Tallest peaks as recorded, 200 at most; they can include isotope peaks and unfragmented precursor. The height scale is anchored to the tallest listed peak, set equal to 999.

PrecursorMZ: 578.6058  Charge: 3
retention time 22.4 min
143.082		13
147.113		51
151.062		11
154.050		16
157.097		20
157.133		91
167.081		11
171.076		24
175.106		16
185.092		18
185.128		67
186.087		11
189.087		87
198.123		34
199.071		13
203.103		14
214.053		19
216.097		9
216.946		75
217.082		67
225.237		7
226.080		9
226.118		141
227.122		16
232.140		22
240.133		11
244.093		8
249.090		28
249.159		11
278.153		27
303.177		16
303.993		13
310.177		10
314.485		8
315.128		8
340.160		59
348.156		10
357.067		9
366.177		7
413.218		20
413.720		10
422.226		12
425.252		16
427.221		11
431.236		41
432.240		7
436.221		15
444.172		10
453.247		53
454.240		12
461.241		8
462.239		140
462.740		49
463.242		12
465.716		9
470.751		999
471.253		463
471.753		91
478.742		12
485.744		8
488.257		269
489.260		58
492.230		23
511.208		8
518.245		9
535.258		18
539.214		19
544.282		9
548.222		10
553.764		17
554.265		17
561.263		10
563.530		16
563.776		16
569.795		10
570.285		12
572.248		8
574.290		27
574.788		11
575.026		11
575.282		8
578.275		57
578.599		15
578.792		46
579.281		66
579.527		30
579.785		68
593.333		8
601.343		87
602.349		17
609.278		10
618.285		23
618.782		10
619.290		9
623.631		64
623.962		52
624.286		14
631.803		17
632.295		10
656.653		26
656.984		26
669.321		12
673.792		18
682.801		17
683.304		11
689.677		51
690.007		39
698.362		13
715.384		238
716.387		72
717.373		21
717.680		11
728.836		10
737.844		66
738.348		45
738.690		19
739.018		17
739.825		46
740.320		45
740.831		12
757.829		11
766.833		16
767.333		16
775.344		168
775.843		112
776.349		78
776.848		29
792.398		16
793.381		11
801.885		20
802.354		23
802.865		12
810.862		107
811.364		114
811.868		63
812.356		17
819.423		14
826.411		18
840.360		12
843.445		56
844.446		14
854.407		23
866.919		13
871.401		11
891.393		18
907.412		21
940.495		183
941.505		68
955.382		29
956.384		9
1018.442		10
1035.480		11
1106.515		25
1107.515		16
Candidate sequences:
1) IAANEEAQDKEEQMK	0.99
Modifications: none; Molecular formula: C70H116N20O29S; Calculated mass: 1732.7938 Da; Error: +1.0 ppm; Bonds covered: 12 of 14; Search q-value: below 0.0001; Protein match: Nuclear autoantigenic sperm protein (NASP, Q2T9P4); Location: 447-461; Protein's organism: Bos taurus; Observed mass: 1732.796 Da; Order taken from the database: K10-E11, E12-Q13
Interpreted peaks: 775.344 = y13(2+), 811.364 = y14(2+) iso1, 775.843 = y13(2+) iso1, 810.862 = y14(2+), 157.133 = a2, 776.349 = y13(2+) iso2, 185.128 = b2, 811.868 = y14(2+) iso2, 147.113 = y1, 739.825 = y12(2+), 776.848 = y13(2+) iso3, 278.153 = y2, 1106.515 = y9, 618.285 = y10(2+), 802.354 = y14-NH3(2+), 907.412 = y7, 535.258 = y4, 673.792 = y11-H2O(2+), 554.265 = y9(2+) iso1, 553.764 = y9(2+), 682.801 = y11(2+), 766.833 = y13-NH3(2+), 767.333 = y13-NH3(2+) iso1, 1107.515 = y9 iso1, 792.398 = y6, 1035.480 = y8, 683.304 = y11(2+) iso1, 1018.442 = y8-NH3, 618.782 = y10(2+) iso1, 609.278 = y10-H2O(2+), 728.836 = b13(2+), 518.245 = y8(2+)

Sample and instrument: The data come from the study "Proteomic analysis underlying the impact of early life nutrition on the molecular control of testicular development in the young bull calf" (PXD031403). Sample: Bos taurus. Experimental condition: material: testes parenchyma. The proteins underwent trypsin digestion. MS instrument: Q Exactive | fragmentation: HCD.